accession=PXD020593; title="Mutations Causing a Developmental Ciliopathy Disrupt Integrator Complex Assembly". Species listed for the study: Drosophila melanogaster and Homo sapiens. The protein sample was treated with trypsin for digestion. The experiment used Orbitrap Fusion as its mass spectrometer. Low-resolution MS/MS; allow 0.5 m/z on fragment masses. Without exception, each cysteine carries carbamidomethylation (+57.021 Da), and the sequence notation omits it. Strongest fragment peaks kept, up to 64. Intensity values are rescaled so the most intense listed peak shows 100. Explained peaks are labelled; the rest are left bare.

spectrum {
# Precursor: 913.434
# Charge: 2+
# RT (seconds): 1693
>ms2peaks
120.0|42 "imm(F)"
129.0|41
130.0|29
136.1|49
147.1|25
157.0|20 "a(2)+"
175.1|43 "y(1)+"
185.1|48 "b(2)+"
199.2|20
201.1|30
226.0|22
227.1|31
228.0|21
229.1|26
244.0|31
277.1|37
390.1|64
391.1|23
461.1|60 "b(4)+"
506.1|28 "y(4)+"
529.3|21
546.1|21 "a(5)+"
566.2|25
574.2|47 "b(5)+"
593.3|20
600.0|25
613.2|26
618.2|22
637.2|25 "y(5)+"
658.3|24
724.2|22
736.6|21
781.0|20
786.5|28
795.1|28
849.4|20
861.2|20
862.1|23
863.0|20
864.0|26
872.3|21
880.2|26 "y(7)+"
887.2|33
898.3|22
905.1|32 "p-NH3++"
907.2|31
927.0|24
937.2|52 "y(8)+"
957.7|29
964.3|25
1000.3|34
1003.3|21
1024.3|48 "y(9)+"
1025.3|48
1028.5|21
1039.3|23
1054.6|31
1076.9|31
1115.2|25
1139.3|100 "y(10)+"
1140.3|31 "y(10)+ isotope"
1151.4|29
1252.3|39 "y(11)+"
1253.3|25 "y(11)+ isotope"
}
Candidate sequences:
1) AIFELIDSGNEMTTER (prob. 0.99)
Share of listed intensity explained: 35%
Bonds covered: 10 of 15
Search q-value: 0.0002
Source protein: ethanolamine-phosphate cytidylyltransferase (Pect, Q9VK25)
Taxon: Drosophila melanogaster
Observed mass: 1824.853 Da
Stretches of unproven order: A1-I2, F3-E4, N10-E11, T13-E15